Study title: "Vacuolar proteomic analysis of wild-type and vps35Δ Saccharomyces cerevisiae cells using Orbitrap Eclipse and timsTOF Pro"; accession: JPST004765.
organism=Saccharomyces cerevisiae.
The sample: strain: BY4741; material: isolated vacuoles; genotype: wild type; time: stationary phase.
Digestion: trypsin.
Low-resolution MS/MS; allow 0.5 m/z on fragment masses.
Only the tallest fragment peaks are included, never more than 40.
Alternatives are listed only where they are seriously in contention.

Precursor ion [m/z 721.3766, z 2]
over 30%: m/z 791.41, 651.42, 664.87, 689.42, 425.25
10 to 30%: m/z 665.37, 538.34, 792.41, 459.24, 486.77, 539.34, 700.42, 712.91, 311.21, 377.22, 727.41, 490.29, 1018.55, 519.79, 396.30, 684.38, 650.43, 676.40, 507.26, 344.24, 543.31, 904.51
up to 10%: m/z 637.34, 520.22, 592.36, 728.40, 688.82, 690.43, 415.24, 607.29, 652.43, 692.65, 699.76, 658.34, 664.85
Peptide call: IPNVNIPGM(ox)LSDR
Probability correct: 99%
PTMs: oxidation on M9; Molecular formula: C61H104N18O20S; Share of listed intensity explained: 47%; Bond coverage: 7 of 12; Protein match: Target of rapamycin complex 1 subunit KOG1 (KOG1, P38873); Protein's organism: Saccharomyces cerevisiae; Neutral mass: 1440.739 Da
Interpreted peaks: 377.22 y(3), 396.30 a(4) or y(7)(2+), 490.29 y(4), 520.22 b(5)-H2O, 538.34 b(5), 637.34 y(5), 651.42 b(6), 652.43 b(6) 13C, 664.87 y(12)(2+), 791.41 y(7), 792.41 y(7) 13C, 904.51 y(8), 1018.55 y(9)